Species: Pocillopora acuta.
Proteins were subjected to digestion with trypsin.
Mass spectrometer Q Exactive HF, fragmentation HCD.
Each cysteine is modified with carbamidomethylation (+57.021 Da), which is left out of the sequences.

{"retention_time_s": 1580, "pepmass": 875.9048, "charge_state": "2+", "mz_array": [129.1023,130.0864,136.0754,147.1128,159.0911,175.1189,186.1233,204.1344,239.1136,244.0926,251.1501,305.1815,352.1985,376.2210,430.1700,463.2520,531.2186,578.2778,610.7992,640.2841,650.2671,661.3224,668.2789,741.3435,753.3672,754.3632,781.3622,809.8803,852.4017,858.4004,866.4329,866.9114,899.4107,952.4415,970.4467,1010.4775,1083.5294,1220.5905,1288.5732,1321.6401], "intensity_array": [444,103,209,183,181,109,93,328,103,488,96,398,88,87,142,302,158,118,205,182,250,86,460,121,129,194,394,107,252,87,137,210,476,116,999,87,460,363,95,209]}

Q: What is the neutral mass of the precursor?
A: In daltons, 1749.795, from (m/z − 1.00728) × 2.

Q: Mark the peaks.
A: {"y_1": 147.1128, "y_2": 204.1344, "y_3": 305.1815, "y_4": 376.2210, "y_5": 463.2520, "y_6": 578.2778, "y_7": 741.3435, "y_9": 899.4107, "y_10": 970.4467, "y_11": 1083.5294, "y_12": 1220.5905, "y_12(2+)": 610.7992, "y_13": 1321.6401, "y_13(2+)": 661.3224, "y_14(2+)": 754.3632, "b_2": 244.0926, "b_3": 430.1700, "b_4": 531.2186, "b_5": 668.2789, "b_6": 781.3622, "b_7": 852.4017, "b_9": 1010.4775, "y_1-H2O": 129.1023, "y_1-NH3": 130.0864, "y_2-H2O": 186.1233, "y_10-H2O": 952.4415, "y_15-NH3(2+)": 809.8803, "b_5-H2O": 650.2671, "a_5": 640.2841, "a_6": 753.3672, "TH internal": 239.1136, "HI internal": 251.1501, "THI internal": 352.1985, "imm(Y)": 136.0754, "imm(W)": 159.0911}

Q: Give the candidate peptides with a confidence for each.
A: DQWTHIAGTYDSATGK
Match probability: 99%